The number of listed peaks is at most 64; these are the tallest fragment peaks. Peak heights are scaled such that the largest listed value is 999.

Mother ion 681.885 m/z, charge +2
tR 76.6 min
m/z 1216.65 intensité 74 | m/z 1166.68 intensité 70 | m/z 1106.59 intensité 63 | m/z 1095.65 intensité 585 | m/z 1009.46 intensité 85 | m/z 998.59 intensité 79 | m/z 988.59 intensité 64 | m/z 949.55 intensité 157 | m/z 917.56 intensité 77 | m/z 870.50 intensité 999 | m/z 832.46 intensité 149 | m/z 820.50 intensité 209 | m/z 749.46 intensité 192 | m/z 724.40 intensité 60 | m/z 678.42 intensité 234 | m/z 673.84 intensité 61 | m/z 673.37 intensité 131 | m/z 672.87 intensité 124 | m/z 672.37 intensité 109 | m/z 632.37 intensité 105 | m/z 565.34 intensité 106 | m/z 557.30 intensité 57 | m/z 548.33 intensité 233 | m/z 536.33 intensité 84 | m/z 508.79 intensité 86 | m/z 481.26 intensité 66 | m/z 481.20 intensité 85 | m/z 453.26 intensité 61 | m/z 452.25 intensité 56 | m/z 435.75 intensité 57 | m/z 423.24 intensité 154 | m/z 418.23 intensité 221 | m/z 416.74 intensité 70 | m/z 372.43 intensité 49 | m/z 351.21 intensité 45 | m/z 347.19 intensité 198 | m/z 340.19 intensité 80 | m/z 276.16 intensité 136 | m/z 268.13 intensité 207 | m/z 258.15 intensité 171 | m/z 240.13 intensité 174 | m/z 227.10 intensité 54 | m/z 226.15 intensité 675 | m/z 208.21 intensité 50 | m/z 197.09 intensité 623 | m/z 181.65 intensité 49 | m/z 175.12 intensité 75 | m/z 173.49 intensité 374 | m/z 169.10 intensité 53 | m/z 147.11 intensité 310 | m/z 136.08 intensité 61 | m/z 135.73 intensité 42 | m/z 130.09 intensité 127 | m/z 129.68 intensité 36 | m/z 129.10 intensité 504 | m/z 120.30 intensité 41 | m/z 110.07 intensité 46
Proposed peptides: {"(fo)-APAPKPELIAAEK": "80%"}
Neutral mass: 1361.755 Da
Assignments:
  129.10 y1-H2O
  130.09 y1-NH3
  147.11 y1
  169.10 a2
  197.09 b2
  226.15 internal PK
  227.10 internal PE
  240.13 a3
  258.15 y2-H2O
  268.13 b3
  276.16 y2
  340.19 internal PEL
  347.19 y3
  416.74 b8^2+
  418.23 y4
  435.75 y8^2+
  452.25 internal PKPE
  508.79 b10^2+
  548.33 y10^2+
  565.34 internal PKPEL
  632.37 y12^2+
  672.87 parent-H2O^2+
  673.37 parent-NH3^2+
  678.42 internal PKPELI
  832.46 b8
  870.50 y8
  998.59 y9
  1095.65 y10
  1166.68 y11
  1216.65 b12

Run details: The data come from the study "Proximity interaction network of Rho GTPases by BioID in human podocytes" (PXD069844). The specimen is from Homo sapiens. Sample details: material: immortalized podocytes, streptavidin pulldown; treatment: BioID bait Cdc42; genotype: wild type. Proteolysis was carried out with trypsin. The mass spectrometer used for acquisition was Orbitrap Fusion.